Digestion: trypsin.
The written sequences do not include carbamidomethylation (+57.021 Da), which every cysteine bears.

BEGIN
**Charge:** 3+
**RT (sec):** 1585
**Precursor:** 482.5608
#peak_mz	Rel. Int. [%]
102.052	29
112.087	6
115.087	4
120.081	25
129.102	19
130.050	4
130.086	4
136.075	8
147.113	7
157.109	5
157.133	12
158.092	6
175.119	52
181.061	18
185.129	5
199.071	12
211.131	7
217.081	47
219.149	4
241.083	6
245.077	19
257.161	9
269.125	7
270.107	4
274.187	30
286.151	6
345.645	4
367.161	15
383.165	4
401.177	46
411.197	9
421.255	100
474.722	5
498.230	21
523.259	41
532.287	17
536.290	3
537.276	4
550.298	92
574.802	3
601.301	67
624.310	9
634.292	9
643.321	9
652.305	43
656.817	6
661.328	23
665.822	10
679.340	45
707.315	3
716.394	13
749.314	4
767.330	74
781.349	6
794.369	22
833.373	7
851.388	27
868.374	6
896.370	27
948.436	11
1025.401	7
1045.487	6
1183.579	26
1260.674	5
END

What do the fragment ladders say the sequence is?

Precursor at m/z 482.5608 and 3+, hence neutral mass 1444.661 Da.

y series, C-terminal end first, starting from the mass of water plus a proton (19.018):
y1 175.119: +156.101 = R
y2 274.187: +99.068 = V
y3 421.255: +147.068 = F
y4 550.298: +129.043 = E
y5 679.340: +129.042 = E
y6 794.369: +115.029 = D
y7 851.388: +57.019 = G
y8 948.436: +97.048 = P
y9 1045.487: +97.051 = P
From: last y ion; to: whole peptide (MH+); difference: 400.18 = an open gap

From a start of one proton (1.007), the b ions read from the N-terminal end:
b2 245.077: +244.070 = a gap that could be D + E, or M(+15.99) + P
b3 401.177: +156.100 = R
b4 498.230: +97.053 = P
b6 652.305: +154.075 = a gap that could be G + P
b7 767.330: +115.025 = D
b8 896.370: +129.040 = E

Sequence with mass gaps: [gap 244.070]RPPGDEEFVR.

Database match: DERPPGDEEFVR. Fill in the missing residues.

244.070: DE, 244.070 by calculation
The peptide's calculated mass is 1444.658 Da.

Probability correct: 0.99
Assignments:
  112.087 R-NH3 immonium
  120.081 F immonium
  157.109 y1-H2O+
  158.092 y1-NH3+
  175.119 y1+
  211.131 y3++
  217.081 a2+
  245.077 b2+
  257.161 y2-NH3+
  270.107 int(PGD)
  274.187 y2+
  286.151 int(ER)
  367.161 int(PPGD)
  383.165 b3-H2O+
  401.177 b3+
  421.255 y3+
  474.722 y8++
  498.230 b4+
  532.287 y4-H2O+
  550.298 y4+
  601.301 y10++
  624.310 a6+
  634.292 b6-H2O+
  652.305 b6+
  656.817 y11-H2O++
  661.328 y5-H2O+
  665.822 y11++
  679.340 y5+
  749.314 b7-H2O+
  767.330 b7+
  794.369 y6+
  833.373 y7-H2O+
  851.388 y7+
  868.374 a8+
  896.370 b8+
  948.436 y8+
  1045.487 y9+
  1183.579 y10-H2O+